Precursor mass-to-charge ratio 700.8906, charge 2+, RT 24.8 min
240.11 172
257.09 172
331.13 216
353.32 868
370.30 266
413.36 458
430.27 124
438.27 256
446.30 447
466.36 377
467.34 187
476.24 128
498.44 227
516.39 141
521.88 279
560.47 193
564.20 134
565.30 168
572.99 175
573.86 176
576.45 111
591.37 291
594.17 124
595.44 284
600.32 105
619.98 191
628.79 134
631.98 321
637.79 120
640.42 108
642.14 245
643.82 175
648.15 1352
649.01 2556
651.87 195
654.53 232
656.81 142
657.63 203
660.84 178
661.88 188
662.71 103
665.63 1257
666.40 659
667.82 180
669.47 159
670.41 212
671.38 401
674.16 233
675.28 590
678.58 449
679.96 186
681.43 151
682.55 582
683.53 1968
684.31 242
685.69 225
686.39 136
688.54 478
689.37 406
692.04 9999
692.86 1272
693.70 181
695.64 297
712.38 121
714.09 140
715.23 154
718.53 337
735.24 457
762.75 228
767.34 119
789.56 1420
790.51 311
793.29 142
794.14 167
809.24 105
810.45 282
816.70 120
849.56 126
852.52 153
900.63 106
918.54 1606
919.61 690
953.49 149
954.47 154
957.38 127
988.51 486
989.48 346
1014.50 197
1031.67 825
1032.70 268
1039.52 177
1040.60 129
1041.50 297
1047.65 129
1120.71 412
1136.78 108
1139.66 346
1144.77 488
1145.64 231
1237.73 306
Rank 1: QQILENTQTVVK
ID confidence: 0.99
Elemental formula: C60H105N17O21 | Calculated monoisotopic mass: 1399.7671 Da | Cleavages seen: 5 of 11 | Precursor neutral mass: 1399.767 Da | Residues the ladder does not order: N6-Q8, T9-K12
Fragment annotation:
* 353.32 = b3-NH3
* 370.30 = b3
* 446.30 = y4
* 466.36 = b4-NH3
* 595.44 = b5-NH3
* 692.04 = p-H2O^2
* 789.56 = y7
* 790.51 = y7+i
* 810.45 = b7-NH3
* 918.54 = y8
* 919.61 = y8+i
* 1031.67 = y9
* 1032.70 = y9+i
* 1144.77 = y10
* 1145.64 = y10+i
* 1237.73 = b11-NH3

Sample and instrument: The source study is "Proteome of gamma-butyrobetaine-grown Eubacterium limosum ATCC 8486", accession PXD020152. The sample was sourced from Eubacterium limosum. Sample conditions: strain: ATCC 8486; genome: CP019962.1; material: cells; treatment: gamma-butyrobetaine as growth substrate; dose: 50 mM; medium: defined anaerobic low salt medium. Proteolytic enzyme: trypsin. Note that the instrument was Orbitrap Fusion. Fragment masses are of low resolution, good to about 0.5 m/z.